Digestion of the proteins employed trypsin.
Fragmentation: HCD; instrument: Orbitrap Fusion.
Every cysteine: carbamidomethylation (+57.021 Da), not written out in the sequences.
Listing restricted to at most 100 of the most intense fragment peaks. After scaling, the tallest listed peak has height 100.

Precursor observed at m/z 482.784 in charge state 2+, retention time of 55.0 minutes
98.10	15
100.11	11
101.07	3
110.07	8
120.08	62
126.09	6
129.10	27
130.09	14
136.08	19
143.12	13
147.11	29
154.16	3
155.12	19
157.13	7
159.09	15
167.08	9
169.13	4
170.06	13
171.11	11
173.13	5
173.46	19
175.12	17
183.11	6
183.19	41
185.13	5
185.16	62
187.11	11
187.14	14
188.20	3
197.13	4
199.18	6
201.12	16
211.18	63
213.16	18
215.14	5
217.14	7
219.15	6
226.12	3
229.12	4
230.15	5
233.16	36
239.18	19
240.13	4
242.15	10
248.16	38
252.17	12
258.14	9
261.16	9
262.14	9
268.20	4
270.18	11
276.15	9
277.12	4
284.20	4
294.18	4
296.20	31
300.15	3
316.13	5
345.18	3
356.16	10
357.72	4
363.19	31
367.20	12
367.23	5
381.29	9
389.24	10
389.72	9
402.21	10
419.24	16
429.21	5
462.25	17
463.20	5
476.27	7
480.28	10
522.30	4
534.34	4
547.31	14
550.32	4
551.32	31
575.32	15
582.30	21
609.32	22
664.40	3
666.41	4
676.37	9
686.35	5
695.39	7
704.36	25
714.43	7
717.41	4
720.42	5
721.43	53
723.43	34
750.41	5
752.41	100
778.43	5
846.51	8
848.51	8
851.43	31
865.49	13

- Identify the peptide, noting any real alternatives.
  1. VLGLYPFR 99%

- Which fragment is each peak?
  y6 752.41; Imm-F 120.08; a2 185.16; y4 582.30; Imm-Y 136.08; b2 213.16; y1 175.12; y3 419.24; y7 865.49; b3-H2O 252.17; b3 270.18; y3-NH3 402.21; y5 695.39; internal LGL 284.20